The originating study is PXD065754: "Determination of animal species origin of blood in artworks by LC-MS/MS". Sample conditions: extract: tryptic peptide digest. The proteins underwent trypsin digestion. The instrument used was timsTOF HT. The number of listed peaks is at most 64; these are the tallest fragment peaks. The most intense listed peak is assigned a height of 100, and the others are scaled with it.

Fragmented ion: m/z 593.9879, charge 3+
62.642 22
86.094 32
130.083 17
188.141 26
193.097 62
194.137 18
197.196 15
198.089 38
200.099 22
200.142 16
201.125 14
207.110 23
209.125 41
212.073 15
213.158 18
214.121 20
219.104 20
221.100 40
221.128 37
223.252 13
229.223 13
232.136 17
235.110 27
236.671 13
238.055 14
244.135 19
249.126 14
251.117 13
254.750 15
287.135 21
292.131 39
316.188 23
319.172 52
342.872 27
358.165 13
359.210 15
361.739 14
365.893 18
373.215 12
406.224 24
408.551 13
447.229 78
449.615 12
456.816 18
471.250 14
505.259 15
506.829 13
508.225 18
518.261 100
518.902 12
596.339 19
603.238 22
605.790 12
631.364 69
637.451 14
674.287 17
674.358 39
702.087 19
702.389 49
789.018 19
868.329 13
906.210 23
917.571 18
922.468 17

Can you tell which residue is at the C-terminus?
Arginine, i.e. R.

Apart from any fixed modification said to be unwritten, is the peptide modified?
The answer is no.

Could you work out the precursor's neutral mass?
1778.942 Da, i.e. (m/z − 1.00728) × 3.

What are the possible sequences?
* RPYSVAIAGYALAQSGR	99%

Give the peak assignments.
232.14 = y2; 319.17 = y3; 447.23 = y4; 518.26 = y5; 631.36 = y6; 702.39 = y7; 922.47 = y9; 674.36 = b6; 287.14 = internal-AQS; 86.09 = imm. L/I

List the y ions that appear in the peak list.
y2, y3, y4, y5, y6, y7 and y9.